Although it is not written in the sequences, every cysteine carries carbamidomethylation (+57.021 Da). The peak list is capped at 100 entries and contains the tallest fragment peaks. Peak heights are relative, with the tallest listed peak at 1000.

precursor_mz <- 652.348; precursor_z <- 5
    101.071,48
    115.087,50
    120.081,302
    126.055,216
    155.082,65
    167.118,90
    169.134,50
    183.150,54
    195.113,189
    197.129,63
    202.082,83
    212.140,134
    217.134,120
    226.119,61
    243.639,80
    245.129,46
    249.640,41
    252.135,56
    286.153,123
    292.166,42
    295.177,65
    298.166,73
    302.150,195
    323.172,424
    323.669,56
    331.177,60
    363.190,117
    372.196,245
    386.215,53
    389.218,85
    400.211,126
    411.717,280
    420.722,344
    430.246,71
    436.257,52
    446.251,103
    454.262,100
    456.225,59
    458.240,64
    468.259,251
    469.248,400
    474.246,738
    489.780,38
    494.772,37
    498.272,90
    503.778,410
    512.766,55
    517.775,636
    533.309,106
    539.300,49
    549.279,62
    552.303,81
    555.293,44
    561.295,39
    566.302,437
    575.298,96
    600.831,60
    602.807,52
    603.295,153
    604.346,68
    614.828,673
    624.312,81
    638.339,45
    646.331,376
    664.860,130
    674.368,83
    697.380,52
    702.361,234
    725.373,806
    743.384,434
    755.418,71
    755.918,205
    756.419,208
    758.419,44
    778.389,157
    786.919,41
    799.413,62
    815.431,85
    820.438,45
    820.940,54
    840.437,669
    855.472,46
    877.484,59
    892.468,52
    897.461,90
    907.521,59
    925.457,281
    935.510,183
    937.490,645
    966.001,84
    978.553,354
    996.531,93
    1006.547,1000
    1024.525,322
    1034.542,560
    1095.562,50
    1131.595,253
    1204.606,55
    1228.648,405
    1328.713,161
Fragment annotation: {"101.071": "imm(Q)", "120.081": "imm(F)", "155.082": "GP internal", "167.118": "PP-CO internal", "169.134": "VP-CO internal", "195.113": "PP internal", "197.129": "VP internal", "217.134": "PF-CO internal", "226.119": "PQ internal", "245.129": "PF internal", "252.135": "PPG internal", "286.153": "b5(2+)", "292.166": "PPP internal", "302.150": "PFG internal", "323.172": "PPQ internal", "323.669": "y6(2+)", "363.190": "b7(2+)", "372.196": "y7(2+)", "386.215": "y4", "389.218": "PPPP internal", "411.717": "b8(2+)", "420.722": "y8(2+)", "436.257": "PGPLA internal", "446.251": "a4", "456.225": "PFGPG internal", "468.259": "b9(2+)", "469.248": "y9(2+)", "474.246": "b4", "494.772": "b10-H2O(2+)", "498.272": "PGFVP internal", "503.778": "b10(2+)", "517.775": "y10(2+)", "533.309": "PPGPLA internal", "549.279": "y5", "552.303": "b11(2+)", "566.302": "y11(2+)", "600.831": "b12(2+)", "603.295": "PFGPGF internal", "604.346": "PLAPPQ internal", "614.828": "y12(2+)", "624.312": "PPQPFG internal", "646.331": "y6", "664.860": "b13(2+)", "697.380": "a7", "725.373": "b7", "743.384": "y7", "786.919": "b15(2+)", "815.431": "b16(2+)", "840.437": "y8", "892.468": "b18(2+)", "907.521": "a9", "935.510": "b9", "937.490": "y9", "966.001": "b19(2+)", "978.553": "a10", "1006.547": "b10", "1034.542": "y10", "1131.595": "y11", "1228.648": "y12", "1328.713": "b13"}
Top candidate: RGPYPPGPLAPPQPFGPGFVPPPPPPPYGPGR
Conf.: 0.99
PTMs: none
Molecular formula: C159H225N39O36
Matched intensity: 79%
Source protein: Submaxillary gland androgen-regulated protein 3B (SMR3B, P02814)
Residues: 27-58
Species: Homo sapiens
Stretches of unproven order: R1-Y4, P6-G7, P14-F15, P17-G18, G29-R32

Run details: Sample species: Homo sapiens. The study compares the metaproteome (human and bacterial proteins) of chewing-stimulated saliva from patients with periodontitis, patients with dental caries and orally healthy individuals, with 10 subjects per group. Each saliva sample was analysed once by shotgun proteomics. Conditions of this sample: material: stimulated saliva; extract: LysC and trypsin digest; method: nano-LC C18 reversed phase, Q Exactive HF, top12 DDA HCD. Which fragmentation method? HCD.